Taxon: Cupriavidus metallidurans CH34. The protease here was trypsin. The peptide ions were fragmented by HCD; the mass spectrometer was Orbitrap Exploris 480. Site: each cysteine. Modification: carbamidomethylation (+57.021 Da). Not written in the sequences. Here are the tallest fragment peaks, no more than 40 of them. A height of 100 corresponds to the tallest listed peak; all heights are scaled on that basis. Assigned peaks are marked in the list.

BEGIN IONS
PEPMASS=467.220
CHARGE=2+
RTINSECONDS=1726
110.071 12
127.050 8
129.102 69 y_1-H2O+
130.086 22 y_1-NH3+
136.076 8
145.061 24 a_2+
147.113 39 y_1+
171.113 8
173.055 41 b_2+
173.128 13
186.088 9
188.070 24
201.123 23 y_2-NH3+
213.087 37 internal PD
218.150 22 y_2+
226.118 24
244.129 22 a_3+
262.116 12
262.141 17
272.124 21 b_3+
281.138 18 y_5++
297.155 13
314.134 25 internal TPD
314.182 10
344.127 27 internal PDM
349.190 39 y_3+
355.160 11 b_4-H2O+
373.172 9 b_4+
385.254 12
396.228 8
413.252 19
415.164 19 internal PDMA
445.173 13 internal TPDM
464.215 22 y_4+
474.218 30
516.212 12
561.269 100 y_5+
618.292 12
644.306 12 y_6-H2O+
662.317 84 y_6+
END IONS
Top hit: DGVTPDMAK (near certain)
Mods: none | Chemical formula: C38H64N10O15S | Share of listed intensity explained: 73% | From protein: NADP-dependent fused malic enzyme oxidoreductase phosphotransacetylase (maeB, Q1LQ12) | Order taken from the database: D1-G2